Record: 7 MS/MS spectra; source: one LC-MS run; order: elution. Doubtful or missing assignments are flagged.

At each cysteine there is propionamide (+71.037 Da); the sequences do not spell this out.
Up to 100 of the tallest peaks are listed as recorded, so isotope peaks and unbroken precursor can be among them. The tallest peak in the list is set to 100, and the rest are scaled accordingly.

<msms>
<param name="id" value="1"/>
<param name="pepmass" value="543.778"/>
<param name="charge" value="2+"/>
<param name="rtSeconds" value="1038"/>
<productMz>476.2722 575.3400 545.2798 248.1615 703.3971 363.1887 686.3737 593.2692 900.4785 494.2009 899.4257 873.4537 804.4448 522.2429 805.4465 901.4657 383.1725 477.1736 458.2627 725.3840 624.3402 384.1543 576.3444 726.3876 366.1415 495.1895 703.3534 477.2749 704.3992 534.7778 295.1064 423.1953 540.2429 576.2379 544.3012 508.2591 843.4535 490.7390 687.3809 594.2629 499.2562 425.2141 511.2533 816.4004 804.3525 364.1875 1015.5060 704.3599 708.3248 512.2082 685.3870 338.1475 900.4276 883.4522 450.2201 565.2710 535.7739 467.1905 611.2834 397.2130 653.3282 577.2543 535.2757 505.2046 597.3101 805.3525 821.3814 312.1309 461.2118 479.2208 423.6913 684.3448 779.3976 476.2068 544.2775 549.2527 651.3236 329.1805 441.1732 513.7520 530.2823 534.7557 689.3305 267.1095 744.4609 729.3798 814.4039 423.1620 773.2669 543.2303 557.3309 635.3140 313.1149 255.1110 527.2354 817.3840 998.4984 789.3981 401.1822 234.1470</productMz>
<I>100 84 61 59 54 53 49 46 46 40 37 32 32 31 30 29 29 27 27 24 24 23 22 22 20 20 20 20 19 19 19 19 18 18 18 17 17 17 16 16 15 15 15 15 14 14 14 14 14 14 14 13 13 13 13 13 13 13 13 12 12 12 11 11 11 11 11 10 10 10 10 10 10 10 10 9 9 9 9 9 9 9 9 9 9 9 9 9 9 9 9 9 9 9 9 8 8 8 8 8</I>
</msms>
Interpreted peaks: 476.2722 -> y4+, 575.3400 -> y5+, 248.1615 -> y2+, 703.3971 -> y6+, 363.1887 -> y3+, 686.3737 -> y6-NH3+, 593.2692 -> b7-H2O+, 900.4785 -> y9+, 494.2009 -> b6-H2O+, 458.2627 -> y4-H2O+, 384.1543 -> b5+, 576.3444 -> y5+ M+1, 366.1415 -> b5-H2O+, 495.1895 -> b6-NH3+, 477.2749 -> y4+ M+1, 704.3992 -> y6+ M+1, 534.7778 -> parent-H2O++, 508.2591 -> y10++, 843.4535 -> y8+, 687.3809 -> y6-NH3+ M+1, 594.2629 -> b7-NH3+, 499.2562 -> y10-H2O++, 1015.5060 -> y10+, 512.2082 -> b6+, 685.3870 -> y6-H2O+, 883.4522 -> y9-NH3+, 535.7739 -> parent-H2O++ M+2, 611.2834 -> b7+, 535.2757 -> parent-H2O++ M+1, 821.3814 -> b9-H2O+, 557.3309 -> y5-H2O+, 313.1149 -> int. DGGT(-h2o), 998.4984 -> y10-NH3+
Top hit: ADGGT(-h2o)QVIDTK
Probability: 0.60
Alternatives: AD(-h2o)GGTQVIDTK (0.10)
Observed mass: 1085.541 Da

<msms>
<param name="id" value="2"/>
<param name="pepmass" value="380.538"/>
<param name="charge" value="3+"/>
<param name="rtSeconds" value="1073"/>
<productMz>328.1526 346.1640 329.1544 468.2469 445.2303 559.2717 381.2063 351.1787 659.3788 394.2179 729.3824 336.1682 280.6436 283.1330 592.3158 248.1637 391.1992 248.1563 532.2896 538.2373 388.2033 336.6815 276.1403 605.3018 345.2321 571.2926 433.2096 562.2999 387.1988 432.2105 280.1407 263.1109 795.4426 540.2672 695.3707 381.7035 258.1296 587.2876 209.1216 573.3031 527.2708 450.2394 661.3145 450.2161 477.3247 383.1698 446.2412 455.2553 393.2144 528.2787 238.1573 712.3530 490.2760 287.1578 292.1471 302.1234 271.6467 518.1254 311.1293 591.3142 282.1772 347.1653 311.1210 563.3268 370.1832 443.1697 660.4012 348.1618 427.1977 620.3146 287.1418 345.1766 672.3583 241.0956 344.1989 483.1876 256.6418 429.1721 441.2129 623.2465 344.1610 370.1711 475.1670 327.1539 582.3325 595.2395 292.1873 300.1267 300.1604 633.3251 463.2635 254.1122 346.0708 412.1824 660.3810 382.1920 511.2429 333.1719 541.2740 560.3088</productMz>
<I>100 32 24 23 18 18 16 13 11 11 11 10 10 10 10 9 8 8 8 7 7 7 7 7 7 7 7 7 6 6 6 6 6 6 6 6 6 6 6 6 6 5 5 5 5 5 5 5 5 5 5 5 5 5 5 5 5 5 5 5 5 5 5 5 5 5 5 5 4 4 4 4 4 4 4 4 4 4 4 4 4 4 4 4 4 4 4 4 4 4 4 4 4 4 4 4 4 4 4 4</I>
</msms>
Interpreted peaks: 328.1526 -> b3-H2O+, 346.1640 -> b3+, 329.1544 -> b3-H2O+ M+1, 468.2469 -> y4+, 445.2303 -> b4+, 559.2717 -> b5+, 351.1787 -> int. HVN, 729.3824 -> b7+, 248.1637 -> y2+, 336.6815 -> b6++, 280.1407 -> b5++, 695.3707 -> y6+, 450.2394 -> y4-H2O+, 393.2144 -> y3-H2O+, 712.3530 -> b7-NH3+, 347.1653 -> b3+ M+1, 563.3268 -> y5-H2O+, 672.3583 -> b6+
Top hit: HAHVNLGYTK
Probability: 0.98
Theoretical neutral mass: 1138.5883 Da | Explained intensity: 39% | From protein: Protein NipSnap homolog 3A (NIPSNAP3A, Q9UFN0) | Observed mass: 1138.592 Da | Residues the ladder does not order: H1-H3, T9-K10

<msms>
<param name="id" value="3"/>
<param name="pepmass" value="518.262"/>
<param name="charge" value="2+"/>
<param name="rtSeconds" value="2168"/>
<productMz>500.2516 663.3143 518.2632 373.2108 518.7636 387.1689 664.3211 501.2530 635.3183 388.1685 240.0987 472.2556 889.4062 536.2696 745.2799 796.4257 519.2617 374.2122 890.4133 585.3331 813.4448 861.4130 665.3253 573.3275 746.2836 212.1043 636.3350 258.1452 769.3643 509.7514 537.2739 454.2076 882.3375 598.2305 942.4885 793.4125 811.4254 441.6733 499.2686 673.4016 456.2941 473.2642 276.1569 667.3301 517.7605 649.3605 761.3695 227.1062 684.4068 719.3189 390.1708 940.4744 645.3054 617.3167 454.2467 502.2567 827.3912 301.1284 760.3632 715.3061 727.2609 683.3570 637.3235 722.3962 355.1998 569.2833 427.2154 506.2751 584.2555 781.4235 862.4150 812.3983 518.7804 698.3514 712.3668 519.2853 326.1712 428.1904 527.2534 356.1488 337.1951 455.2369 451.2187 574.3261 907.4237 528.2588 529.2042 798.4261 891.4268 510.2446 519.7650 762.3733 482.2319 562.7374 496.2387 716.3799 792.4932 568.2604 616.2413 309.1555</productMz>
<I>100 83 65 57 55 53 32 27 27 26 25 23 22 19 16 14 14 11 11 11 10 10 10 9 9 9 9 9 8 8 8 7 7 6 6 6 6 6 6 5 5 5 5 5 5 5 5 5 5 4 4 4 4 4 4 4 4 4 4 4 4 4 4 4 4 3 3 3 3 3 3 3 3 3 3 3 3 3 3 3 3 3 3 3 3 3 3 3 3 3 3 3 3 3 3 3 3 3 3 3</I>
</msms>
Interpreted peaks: 500.2516 -> b4+, 663.3143 -> b5+, 518.2632 -> parent++, 373.2108 -> y3+, 518.7636 -> parent++ M+1, 387.1689 -> b3+, 664.3211 -> b5+ M+1, 501.2530 -> b4+ M+1, 635.3183 -> a5+, 388.1685 -> b3+ M+1, 240.0987 -> b2+, 472.2556 -> a4+, 889.4062 -> b7+, 536.2696 -> y4+, 796.4257 -> y6+, 519.2617 -> parent++ M+2, 374.2122 -> y3+ M+1, 890.4133 -> b7+ M+1, 861.4130 -> a7+, 665.3253 -> b5+ M+2, 212.1043 -> a2+, 258.1452 -> y2-H2O+, 509.7514 -> parent-NH3++, 537.2739 -> y4+ M+1, 276.1569 -> y2+, 649.3605 -> y5+, 645.3054 -> b5-H2O+, 502.2567 -> b4+ M+2, 760.3632 -> b6+, 355.1998 -> y3-H2O+, 862.4150 -> a7+ M+1, 519.7650 -> parent++ M+3, 482.2319 -> b4-H2O+
Top hit: QE(-h2o)FIYPEK
Probability: 0.85
Theoretical neutral mass: 1034.5073 Da | Explained intensity: 71% | From protein: Arf-GAP with dual PH domain-containing protein 1 (ADAP1, O75689) | Observed mass: 1034.509 Da | Residues the ladder does not order: Q1-E2

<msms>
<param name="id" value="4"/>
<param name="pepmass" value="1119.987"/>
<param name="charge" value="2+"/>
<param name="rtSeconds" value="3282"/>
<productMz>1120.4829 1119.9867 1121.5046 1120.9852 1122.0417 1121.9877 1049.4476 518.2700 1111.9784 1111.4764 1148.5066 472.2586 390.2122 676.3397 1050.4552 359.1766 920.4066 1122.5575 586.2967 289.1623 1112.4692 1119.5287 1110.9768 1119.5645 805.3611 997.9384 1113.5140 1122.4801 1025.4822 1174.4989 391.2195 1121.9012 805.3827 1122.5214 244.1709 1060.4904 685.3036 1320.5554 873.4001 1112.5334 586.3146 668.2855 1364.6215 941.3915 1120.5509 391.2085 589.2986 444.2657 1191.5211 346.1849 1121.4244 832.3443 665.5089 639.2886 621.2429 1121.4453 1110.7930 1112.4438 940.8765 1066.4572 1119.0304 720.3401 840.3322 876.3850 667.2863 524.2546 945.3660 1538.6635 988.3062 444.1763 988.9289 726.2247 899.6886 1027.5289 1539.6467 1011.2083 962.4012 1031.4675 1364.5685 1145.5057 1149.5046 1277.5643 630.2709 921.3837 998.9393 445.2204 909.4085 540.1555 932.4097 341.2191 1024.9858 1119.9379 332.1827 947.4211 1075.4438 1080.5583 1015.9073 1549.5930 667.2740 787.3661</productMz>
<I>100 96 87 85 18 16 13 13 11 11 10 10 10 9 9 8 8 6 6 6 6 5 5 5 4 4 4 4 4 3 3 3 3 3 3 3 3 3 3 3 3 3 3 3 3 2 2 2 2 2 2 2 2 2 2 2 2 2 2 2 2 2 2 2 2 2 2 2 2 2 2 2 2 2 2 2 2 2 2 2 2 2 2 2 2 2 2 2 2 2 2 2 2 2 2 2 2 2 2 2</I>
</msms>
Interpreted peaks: 1120.4829 -> parent++ M+1, 1119.9867 -> parent++, 1120.9852 -> parent++ M+2, 1049.4476 -> y10+, 518.2700 -> y5+, 1111.9784 -> parent-NH3++ M+1, 1111.4764 -> parent-NH3++, 1148.5066 -> y11+, 472.2586 -> b4+, 390.2122 -> y4+, 676.3397 -> y7+, 1050.4552 -> y10+ M+1, 359.1766 -> b3+, 920.4066 -> y9+, 586.2967 -> b5+, 289.1623 -> y3+, 1110.9768 -> parent-H2O++, 391.2195 -> y4+ M+1, 805.3827 -> y8+, 589.2986 -> y6+, 444.2657 -> a4+, 639.2886 -> y12++, 945.3660 -> b8-NH3+, 1538.6635 -> y14+, 988.9289 -> y18-NH3++, 962.4012 -> b8+, 1364.5685 -> y13+, 1149.5046 -> y11+ M+1, 1277.5643 -> y12+, 630.2709 -> y12-H2O++, 341.2191 -> int. NLL, 787.3661 -> y8-H2O+
Top hit: MNLLNDCSEVEDESAQTGGR
Probability: 0.99
Theoretical neutral mass: 2237.9529 Da | Explained intensity: 61% | From protein: Neurofibromin (NF1, P21359) | Observed mass: 2237.959 Da | Residues the ladder does not order: M1-L3, G18-R20

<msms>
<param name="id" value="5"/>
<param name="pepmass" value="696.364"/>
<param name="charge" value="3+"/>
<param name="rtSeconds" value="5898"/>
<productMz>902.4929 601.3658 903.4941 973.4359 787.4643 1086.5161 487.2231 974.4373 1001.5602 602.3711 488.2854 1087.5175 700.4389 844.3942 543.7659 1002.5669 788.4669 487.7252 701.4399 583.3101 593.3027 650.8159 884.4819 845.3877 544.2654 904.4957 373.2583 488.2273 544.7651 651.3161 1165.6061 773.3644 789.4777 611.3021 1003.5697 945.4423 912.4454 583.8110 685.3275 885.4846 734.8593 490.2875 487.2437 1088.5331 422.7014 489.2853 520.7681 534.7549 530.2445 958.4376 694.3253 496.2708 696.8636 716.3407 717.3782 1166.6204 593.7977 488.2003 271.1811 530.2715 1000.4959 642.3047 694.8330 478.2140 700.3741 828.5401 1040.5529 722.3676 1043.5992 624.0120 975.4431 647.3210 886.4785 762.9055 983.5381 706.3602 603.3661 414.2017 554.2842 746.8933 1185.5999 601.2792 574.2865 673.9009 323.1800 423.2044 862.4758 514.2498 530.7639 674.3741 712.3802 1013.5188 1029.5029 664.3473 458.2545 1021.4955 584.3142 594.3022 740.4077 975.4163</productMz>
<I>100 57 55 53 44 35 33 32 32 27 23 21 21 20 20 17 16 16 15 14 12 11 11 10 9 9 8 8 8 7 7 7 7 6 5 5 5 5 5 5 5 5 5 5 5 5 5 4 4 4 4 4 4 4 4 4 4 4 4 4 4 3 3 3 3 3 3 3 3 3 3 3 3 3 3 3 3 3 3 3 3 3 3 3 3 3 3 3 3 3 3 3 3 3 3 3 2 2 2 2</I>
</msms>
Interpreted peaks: none made
Top hit: no reliable match
Observed mass: 2086.070 Da

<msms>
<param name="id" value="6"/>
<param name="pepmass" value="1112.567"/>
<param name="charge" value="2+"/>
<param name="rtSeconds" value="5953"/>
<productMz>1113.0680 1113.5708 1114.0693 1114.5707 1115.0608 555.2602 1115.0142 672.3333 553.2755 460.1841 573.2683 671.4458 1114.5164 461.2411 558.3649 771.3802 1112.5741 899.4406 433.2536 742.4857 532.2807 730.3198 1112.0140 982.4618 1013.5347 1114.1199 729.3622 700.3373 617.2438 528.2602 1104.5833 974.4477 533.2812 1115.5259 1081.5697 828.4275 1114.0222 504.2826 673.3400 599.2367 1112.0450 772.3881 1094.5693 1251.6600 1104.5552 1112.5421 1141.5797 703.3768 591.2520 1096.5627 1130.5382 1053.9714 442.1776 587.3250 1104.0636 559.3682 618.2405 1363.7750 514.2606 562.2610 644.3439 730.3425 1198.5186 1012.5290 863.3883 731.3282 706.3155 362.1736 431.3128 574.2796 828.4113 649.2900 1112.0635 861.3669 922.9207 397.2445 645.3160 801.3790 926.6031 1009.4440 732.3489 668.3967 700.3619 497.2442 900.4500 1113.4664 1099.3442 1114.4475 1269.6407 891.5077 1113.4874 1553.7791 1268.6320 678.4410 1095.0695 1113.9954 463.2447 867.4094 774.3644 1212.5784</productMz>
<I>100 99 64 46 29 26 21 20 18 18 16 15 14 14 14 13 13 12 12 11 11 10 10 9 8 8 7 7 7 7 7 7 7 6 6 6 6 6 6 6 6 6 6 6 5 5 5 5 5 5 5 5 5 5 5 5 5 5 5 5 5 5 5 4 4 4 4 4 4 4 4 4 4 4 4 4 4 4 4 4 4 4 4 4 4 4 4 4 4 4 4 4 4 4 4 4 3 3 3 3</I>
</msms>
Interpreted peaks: 433.2536 -> y3-H2O+, 730.3198 -> b7+, 617.2438 -> b6+, 974.4477 -> b9+, 599.2367 -> b6-H2O+, 1094.5693 -> y9+, 1130.5382 -> b11+, 731.3282 -> b7+ M+1, 861.3669 -> b8+
Top hit: DSEGIDIMLGVCAN(deam)GLLIYR
Probability: 0.45
Observed mass: 2223.119 Da

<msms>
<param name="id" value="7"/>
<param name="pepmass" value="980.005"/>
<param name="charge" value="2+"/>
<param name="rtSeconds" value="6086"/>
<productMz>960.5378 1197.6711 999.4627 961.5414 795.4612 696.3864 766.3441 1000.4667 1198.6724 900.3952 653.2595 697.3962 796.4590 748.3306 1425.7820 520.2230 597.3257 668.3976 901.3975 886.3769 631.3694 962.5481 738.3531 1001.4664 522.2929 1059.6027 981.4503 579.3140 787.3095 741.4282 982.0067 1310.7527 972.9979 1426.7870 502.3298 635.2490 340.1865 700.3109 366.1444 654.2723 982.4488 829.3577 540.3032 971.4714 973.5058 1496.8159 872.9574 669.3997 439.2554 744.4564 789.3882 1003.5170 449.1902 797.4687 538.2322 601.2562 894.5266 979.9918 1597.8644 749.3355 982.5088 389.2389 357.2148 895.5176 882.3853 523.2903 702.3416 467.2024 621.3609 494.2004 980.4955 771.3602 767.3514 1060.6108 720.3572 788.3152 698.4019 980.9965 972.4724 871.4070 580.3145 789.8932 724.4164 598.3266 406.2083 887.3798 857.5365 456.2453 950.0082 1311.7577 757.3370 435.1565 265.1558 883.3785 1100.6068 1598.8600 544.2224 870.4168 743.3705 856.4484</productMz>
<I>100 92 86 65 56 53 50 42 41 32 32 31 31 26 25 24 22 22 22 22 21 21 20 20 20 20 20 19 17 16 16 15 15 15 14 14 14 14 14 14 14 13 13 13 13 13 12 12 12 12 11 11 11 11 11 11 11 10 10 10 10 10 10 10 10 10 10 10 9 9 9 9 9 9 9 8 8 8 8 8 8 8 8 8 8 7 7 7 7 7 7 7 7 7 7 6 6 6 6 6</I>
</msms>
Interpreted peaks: 960.5378 -> y9+, 999.4627 -> b9+, 961.5414 -> y9+ M+1, 1000.4667 -> b9+ M+1, 900.3952 -> b8+, 597.3257 -> int. PLEVTG, 901.3975 -> b8+ M+1, 962.5481 -> y9+ M+2, 1001.4664 -> b9+ M+2, 522.2929 -> y5+, 1059.6027 -> y10+, 787.3095 -> b7+, 340.1865 -> int. PLE, 654.2723 -> b6-H2O+, 540.3032 -> int. PLEVT, 971.4714 -> a9+, 439.2554 -> int. VPLE, 357.2148 -> int. VTGV, 882.3853 -> b8-H2O+, 621.3609 -> y6+, 1060.6108 -> y10+ M+1, 788.3152 -> b7+ M+1, 972.4724 -> a9+ M+1, 598.3266 -> int. PLEVTG M+1, 456.2453 -> int. QDLV, 265.1558 -> y2+, 544.2224 -> b5+
Top hit: GIEDEQDLVPLEVTGVVF
Probability: 0.90
Theoretical neutral mass: 1957.9884 Da | Explained intensity: 35% | From protein: Neurocan core protein (NCAN, O14594) | Observed mass: 1957.995 Da | Residues the ladder does not order: G1-E5, Q6-D7, P10-E12, T14-V16, V17-F18

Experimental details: Organism(s): Homo sapiens. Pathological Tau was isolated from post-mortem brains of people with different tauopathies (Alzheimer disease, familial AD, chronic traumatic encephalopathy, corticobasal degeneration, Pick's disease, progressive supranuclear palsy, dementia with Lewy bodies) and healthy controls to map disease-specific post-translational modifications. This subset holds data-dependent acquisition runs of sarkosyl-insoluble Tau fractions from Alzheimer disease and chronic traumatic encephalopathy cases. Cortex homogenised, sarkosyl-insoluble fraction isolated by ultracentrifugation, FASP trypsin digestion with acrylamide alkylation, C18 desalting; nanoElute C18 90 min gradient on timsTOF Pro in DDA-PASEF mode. Enzyme used for proteolysis: trypsin. Data acquired on timsTOF Pro.